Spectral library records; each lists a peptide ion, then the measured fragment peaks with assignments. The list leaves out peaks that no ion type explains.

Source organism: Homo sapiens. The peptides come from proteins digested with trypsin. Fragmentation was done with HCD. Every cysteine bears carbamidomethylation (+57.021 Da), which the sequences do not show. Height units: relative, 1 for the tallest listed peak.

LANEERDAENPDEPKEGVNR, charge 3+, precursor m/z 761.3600
157.1333 = 0.11 a(2) | 175.1185 = 0.32 y(1) | 185.1280 = 0.10 b(2)
213.0865 = 0.33 internal PD | 226.1544 = 0.25 internal PK | 342.1297 = 0.24 internal PDE
351.6985 = 0.07 y(6)++ | 400.2232 = 0.57 y(7)++ | 445.2503 = 0.41 y(4)
455.7413 = 0.32 y(8)-H2O++ | 570.7876 = 0.38 y(10)++ | 574.2972 = 0.52 y(5)
702.3839 = 0.10 y(6) | 755.6802 = 0.11 precursor-NH3+++ | 799.4398 = 1.00 y(7)
928.4758 = 0.26 y(8) | 1028.4564 = 0.41 b(9) | 1043.5115 = 0.10 y(9)
1140.5708 = 0.27 y(10) | 1142.5070 = 0.66 b(10) | 1354.5889 = 0.28 b(12)
1483.6202 = 0.36 b(13)
Match confidence: 99%

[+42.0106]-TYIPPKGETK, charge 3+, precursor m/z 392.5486
116.0704 = 0.19 a(1) | 129.1023 = 0.14 y(1)-H2O | 130.0865 = 0.04 y(1)-NH3
136.0756 = 0.20 Imm-Y | 147.1127 = 0.06 y(1) | 183.1494 = 0.05 internal IP-CO
211.1450 = 0.04 internal IP | 226.1551 = 0.03 internal PK | 230.1502 = 0.01 y(2)-H2O
248.1608 = 0.13 y(2) | 249.1597 = 0.19 internal YI-CO | 277.1556 = 0.04 internal YI
279.1338 = 0.30 a(2) | 289.1188 = 0.09 b(2)-H2O | 307.1288 = 0.20 b(2)
323.2072 = 0.03 internal PPK | 330.1895 = 0.07 y(6)++ | 369.7121 = 0.05 y(7)-H2O++
378.7159 = 1.00 y(7)++ | 402.2018 = 0.02 b(3)-H2O | 416.2114 = 0.02 y(4)-H2O
420.2120 = 0.04 b(3) | 434.2241 = 0.12 y(4) | 435.2604 = 0.05 y(8)++
509.2729 = 0.07 internal PPKGE | 516.7899 = 0.02 y(9)++ | 562.3197 = 0.07 y(5)
610.3226 = 0.03 internal PPKGET | 641.3557 = 0.02 y(6)-H2O | 659.3708 = 0.37 y(6)
738.4138 = 0.02 y(7)-H2O | 756.4247 = 0.39 y(7)
Match confidence: 99%

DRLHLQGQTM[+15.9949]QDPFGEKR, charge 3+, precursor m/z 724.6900
101.0715 = 0.11 Imm-Q | 102.0557 = 0.05 Imm-E | 110.0717 = 0.14 Imm-H
120.0811 = 0.07 Imm-F | 175.1191 = 0.25 y(1) | 186.0873 = 0.05 internal QG
213.0868 = 0.04 internal DP | 217.1331 = 0.06 internal PF-CO | 245.1286 = 0.04 internal PF
251.1498 = 0.07 internal LH | 255.1092 = 0.07 b(2)-NH3 | 272.1360 = 0.07 b(2)
303.2134 = 0.21 y(2) | 367.2029 = 0.16 y(6)++ | 382.2143 = 0.11 b(6)++
385.2194 = 0.04 b(3) | 410.7241 = 0.08 b(7)++ | 431.1898 = 0.05 internal PFGE
474.7550 = 0.10 b(8)++ | 489.2787 = 0.15 y(4) | 494.2866 = 0.07 a(4)
516.2724 = 0.11 b(9)-H2O++ | 522.2783 = 0.30 b(4) | 525.2793 = 0.04 b(9)++
607.3720 = 0.12 a(5) | 635.3639 = 0.22 b(5) | 636.3508 = 0.17 y(5)
716.3743 = 0.07 y(6)-NH3 | 720.3391 = 0.05 b(12)++ | 733.3987 = 1.00 y(6)
735.4221 = 0.06 a(6) | 763.4194 = 0.18 b(6) | 820.4485 = 0.07 b(7)
848.4301 = 0.12 y(7) | 920.5118 = 0.06 a(8) | 948.5004 = 0.11 b(8)
959.4556 = 0.06 y(8)-NH3 | 976.4822 = 0.08 y(8) | 1031.5278 = 0.03 b(9)-H2O
1059.5201 = 0.05 y(9)-CH4SO
Match confidence: 99%

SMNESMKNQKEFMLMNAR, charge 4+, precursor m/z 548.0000
158.0928 = 0.23 y(1)-NH3 | 175.1192 = 0.80 y(1) | 191.0847 = 0.53 a(2)
219.0798 = 0.10 b(2) | 360.1988 = 0.37 y(3) | 491.2388 = 1.00 y(4)
604.3252 = 0.59 y(5) | 735.3615 = 0.32 y(6) | 882.4342 = 0.39 y(7)
1011.4797 = 0.30 y(8) | 1139.5580 = 0.08 y(9)
Match confidence: 90%